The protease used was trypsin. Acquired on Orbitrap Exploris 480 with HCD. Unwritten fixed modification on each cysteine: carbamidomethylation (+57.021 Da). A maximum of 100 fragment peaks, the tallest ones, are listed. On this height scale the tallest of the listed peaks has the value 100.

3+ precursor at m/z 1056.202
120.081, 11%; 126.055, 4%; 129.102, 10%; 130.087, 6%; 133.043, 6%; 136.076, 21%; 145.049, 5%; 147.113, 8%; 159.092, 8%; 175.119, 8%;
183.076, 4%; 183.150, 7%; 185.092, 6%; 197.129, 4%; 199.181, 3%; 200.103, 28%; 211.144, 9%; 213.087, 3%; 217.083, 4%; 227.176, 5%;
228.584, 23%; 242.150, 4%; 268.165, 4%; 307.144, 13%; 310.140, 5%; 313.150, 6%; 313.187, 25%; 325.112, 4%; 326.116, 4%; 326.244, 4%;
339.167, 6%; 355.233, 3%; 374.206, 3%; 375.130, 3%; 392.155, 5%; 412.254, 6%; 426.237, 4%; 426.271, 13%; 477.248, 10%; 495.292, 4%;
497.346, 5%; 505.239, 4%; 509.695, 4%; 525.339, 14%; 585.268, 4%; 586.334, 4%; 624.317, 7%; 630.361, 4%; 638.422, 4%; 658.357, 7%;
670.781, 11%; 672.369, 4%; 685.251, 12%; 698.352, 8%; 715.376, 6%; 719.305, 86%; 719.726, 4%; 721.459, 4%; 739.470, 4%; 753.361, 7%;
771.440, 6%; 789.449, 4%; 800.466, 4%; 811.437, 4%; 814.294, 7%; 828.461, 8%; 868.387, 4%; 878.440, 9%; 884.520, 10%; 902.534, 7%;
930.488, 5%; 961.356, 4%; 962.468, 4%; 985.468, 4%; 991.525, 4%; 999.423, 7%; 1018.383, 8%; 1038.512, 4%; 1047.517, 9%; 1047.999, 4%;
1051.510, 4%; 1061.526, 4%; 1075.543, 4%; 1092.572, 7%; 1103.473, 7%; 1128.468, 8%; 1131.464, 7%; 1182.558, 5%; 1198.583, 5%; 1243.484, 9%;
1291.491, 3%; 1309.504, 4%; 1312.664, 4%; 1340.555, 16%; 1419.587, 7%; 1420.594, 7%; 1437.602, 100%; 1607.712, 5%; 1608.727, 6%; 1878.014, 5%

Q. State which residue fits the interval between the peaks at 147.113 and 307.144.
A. The gap equals 160.031 and corresponds to cysteine (C) with carbamidomethylation, which has a residue mass of 160.031.

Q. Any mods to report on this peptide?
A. Negative.

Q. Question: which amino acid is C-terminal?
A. Lysine, K.

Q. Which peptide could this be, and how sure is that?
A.
1. AQILVLTYPLIGNYGIPPDEMDEFGLCK | very high, 99%

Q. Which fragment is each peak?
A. 120.081 F immonium, 129.102 y(1)-H2O, 130.087 y(1)-NH3, 133.043 C(cam) immonium, 136.076 Y immonium, 147.113 y(1), 183.076 b(2)-NH3, 183.150 internal-PL-CO, 185.092 internal-PD-CO, 199.181 internal-IL-CO, 200.103 b(2), 211.144 internal-PL, 213.087 internal-PD, 227.176 internal-IL, 242.150 internal-QI, 268.165 internal-GIP, 307.144 y(2), 310.140 internal-PPD, 313.187 b(3), 326.244 internal-ILV, 355.233 internal-QIL, 374.206 internal-YPL, 392.155 internal-GNYG, 426.271 b(4), 477.248 y(4), 495.292 internal-PLIGN, 497.346 a(5), 525.339 b(5), 624.317 y(5), 638.422 b(6), 658.357 internal-PLIGNY, 670.781 y(11)²⁺, 685.251 internal-PPDEMD, 719.305 y(12)²⁺, 721.459 b(7)-H2O, 739.470 b(7), 753.361 y(6), 868.387 y(7), 884.520 b(8)-H2O, 902.534 b(8), 999.423 y(8), 1128.468 y(9), 1340.555 y(11), 1419.587 y(12)-H2O, 1420.594 y(12)-H2O iso1, 1437.602 y(12), 1607.712 y(14), 1608.727 y(14) iso1

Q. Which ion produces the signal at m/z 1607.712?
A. m/z 1607.712 is due to y(14), that is, the last 14 residues (GIPPDEMDEFGLCK), charge 1+.

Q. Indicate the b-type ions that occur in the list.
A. b2, b3, b4, b5, b6, b7 and b8.

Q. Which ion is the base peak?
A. At m/z 1437.602: y(12), corresponding to the last 12 residues (PPDEMDEFGLCK), charge 1+.